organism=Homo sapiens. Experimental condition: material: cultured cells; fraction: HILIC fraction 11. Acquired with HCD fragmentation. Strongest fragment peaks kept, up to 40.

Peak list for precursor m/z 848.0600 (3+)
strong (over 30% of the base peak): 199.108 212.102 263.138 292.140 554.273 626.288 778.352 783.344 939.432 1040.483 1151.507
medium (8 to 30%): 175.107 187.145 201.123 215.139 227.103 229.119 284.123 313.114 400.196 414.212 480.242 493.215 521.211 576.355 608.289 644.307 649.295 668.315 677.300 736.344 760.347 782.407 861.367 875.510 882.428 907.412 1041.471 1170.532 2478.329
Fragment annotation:
  263.138 y2
  400.196 y3
  554.273 y5
  668.315 y6
  783.344 y7
  939.432 y9
  1040.483 y10
  1170.532 y21^2
  644.307 b6
  1151.507 y11-NH3
  626.288 b6-H2O
  175.107 a2
  187.145 internal TL-CO
  199.108 internal TP
  201.123 internal LD-CO
  212.102 internal NP
  215.139 internal TL
  229.119 internal LD
  292.140 internal PGH
Possible identities:
  TTPTGWTLDQC[Carbamidomethyl]IQTGVDNPGHPF (0.90)
Mods: carbamidomethylation on C11; Elemental formula: C111H164N30O37S; Precursor mass error: -0.5 ppm; Intensity explained: 66%; Backbone bonds with an ion: 9 of 22; Organism: Homo sapiens; Neutral mass: 2541.158 Da; Stretches of unproven order: P3-W6, T7-Q13, G15-V16, P19-G20, P22-F23